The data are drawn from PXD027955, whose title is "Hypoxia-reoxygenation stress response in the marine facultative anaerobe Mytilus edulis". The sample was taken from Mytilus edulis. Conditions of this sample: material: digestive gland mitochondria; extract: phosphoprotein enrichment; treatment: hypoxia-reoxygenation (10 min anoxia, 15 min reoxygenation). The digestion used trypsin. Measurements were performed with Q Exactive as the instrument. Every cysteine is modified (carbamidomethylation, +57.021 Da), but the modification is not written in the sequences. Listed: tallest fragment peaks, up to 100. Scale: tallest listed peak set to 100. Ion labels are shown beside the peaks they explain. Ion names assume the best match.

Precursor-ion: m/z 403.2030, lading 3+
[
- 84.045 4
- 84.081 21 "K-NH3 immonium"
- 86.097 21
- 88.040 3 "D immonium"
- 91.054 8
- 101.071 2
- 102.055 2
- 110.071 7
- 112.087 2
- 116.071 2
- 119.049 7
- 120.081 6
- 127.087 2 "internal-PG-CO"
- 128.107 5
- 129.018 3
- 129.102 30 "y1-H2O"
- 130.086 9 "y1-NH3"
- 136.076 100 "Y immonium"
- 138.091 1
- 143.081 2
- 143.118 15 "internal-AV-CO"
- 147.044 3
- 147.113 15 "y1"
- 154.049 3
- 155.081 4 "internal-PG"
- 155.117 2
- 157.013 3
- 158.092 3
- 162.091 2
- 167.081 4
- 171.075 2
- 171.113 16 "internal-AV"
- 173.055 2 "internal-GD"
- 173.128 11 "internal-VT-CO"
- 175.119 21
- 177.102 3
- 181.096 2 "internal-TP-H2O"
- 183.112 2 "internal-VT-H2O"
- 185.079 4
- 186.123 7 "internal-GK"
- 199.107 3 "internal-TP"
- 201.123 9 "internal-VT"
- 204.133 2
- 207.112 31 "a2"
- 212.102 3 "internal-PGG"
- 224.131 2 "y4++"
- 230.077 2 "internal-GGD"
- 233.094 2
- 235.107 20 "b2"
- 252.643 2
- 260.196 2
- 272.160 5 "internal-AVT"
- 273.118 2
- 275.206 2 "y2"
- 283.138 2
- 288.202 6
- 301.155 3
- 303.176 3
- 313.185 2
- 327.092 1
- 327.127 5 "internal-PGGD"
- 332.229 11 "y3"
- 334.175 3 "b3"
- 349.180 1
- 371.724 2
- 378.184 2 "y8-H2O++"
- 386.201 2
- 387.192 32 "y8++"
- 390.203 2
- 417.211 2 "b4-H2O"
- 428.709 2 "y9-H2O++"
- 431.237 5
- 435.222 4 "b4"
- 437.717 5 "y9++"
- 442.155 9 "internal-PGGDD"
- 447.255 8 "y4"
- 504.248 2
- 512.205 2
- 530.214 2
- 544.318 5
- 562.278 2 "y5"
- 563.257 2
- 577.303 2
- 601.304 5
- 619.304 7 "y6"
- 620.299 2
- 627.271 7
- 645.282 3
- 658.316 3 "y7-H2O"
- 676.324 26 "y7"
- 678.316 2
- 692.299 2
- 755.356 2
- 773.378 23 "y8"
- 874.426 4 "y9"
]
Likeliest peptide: YAVTPGGDDGKK (very high, 99%)
Modified residues: none
Chemical formula: C52H82N14O19
Mass error: -0.7 ppm
Intensity explained: 70%
Bonds covered: 10 of 11
Observed mass: 1206.587 Da
Residues the ladder does not order: Y1-A2